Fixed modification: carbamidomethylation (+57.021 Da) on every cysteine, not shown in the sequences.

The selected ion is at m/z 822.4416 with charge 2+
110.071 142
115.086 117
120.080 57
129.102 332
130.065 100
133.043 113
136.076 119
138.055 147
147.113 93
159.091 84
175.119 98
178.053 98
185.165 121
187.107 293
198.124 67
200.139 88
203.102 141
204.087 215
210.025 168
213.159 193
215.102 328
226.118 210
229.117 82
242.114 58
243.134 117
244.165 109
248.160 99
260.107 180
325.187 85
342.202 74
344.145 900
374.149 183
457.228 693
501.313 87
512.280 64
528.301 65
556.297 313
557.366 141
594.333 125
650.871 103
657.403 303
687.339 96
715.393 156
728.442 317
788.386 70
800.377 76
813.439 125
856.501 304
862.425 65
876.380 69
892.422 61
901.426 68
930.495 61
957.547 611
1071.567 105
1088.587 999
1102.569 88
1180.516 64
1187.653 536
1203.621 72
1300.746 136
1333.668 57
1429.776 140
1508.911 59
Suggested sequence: DVELVMTQAGVTRPK, high, 99%
Molecular formula: C70H122N20O23S; Calculated mass: 1642.8712 Da; Error: -1.6 ppm; Bonds covered: 11 of 14; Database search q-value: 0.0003
Assigned peaks:
110.071 142 ?
115.086 117 ?
120.080 57 ?
129.102 332 y1-18
130.065 100 ?
133.043 113 ?
136.076 119 ?
138.055 147 ?
147.113 93 y1
159.091 84 ?
175.119 98 ?
178.053 98 ?
185.165 121 int LV-28
187.107 293 a2
198.124 67 ?
200.139 88 ?
203.102 141 ?
204.087 215 ?
210.025 168 ?
213.159 193 int LV
215.102 328 b2
226.118 210 ?
229.117 82 int VE
242.114 58 ?
243.134 117 int EL
244.165 109 y2
248.160 99 ?
260.107 180 ?
325.187 85 ?
342.202 74 int VEL
344.145 900 b3
374.149 183 ?
457.228 693 b4
501.313 87 y4
512.280 64 ?
528.301 65 a5
556.297 313 b5
557.366 141 ?
594.333 125 y11(2+)
650.871 103 y12(2+)
657.403 303 y6
687.339 96 b6
715.393 156 y13(2+)
728.442 317 y7
788.386 70 b7
800.377 76 ?
813.439 125 p-18(2+)
856.501 304 y8
862.425 65 ?
876.380 69 ?
892.422 61 ?
901.426 68 ?
930.495 61 ?
957.547 611 y9
1071.567 105 y10-17
1088.587 999 y10
1102.569 88 ?
1180.516 64 ?
1187.653 536 y11
1203.621 72 ?
1300.746 136 y12
1333.668 57 ?
1429.776 140 y13
1508.911 59 ?

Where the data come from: The study tests bulk oilseed protein isolates from rapeseed, cottonseed and soybean as cheap replacements for recombinant albumin in serum-free media for bovine muscle stem cells. The isolates were characterized by shotgun proteomics to relate their protein composition to their function in culture. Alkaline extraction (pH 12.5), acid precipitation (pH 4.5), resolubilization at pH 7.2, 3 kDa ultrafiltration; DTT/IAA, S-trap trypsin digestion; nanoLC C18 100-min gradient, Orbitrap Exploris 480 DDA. The sample: organism: Brassica napus; material: rapeseed protein isolate; extract: alkaline extraction, acid precipitation, soluble at pH 7.2, ultrafiltration 3 kDa. Cleavage enzyme: trypsin. Recorded with HCD fragmentation (instrument: Orbitrap Exploris 480).